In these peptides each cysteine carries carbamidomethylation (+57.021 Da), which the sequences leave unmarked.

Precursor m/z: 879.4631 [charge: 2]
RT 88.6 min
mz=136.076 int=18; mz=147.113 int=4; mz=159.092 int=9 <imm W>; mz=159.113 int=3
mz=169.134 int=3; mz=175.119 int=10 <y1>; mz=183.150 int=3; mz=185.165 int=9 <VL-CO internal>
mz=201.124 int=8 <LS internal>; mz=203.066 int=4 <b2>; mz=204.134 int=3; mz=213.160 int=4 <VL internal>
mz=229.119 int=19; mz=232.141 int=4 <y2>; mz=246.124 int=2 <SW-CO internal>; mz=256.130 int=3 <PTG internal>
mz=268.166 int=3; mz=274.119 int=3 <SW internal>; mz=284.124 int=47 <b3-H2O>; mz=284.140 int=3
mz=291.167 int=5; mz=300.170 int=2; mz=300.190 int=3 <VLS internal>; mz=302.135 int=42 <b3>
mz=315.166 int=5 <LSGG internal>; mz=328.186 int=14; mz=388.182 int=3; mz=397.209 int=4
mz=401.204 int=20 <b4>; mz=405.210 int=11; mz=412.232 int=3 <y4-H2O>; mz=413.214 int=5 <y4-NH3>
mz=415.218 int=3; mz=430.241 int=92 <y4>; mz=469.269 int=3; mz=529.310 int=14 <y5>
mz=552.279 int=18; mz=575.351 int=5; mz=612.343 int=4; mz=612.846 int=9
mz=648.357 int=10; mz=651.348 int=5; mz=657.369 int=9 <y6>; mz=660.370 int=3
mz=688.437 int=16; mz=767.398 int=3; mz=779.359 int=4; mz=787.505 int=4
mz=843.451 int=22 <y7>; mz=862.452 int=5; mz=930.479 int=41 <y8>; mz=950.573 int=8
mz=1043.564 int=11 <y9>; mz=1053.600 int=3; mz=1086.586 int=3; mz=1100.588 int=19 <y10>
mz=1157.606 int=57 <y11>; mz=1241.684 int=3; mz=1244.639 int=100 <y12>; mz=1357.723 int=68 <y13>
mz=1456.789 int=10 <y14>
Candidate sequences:
#1 DSVVLSGGLSWQVPTGR [0.99]
Formula: C77H124N22O25 | Precursor error: +0.5 ppm | Backbone bonds with an ion: 14 of 16 | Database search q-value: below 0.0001 | Precursor neutral mass: 1756.912 Da | Order not fixed by the main ion series: D1-S2, P14-T15

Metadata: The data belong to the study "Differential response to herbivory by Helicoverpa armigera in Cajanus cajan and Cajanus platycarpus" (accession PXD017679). Sampled organism(s): Cajanus cajan. Conditions of this sample: material: leaf. Peptides were generated by digestion with trypsin. The instrument was Q Exactive HF.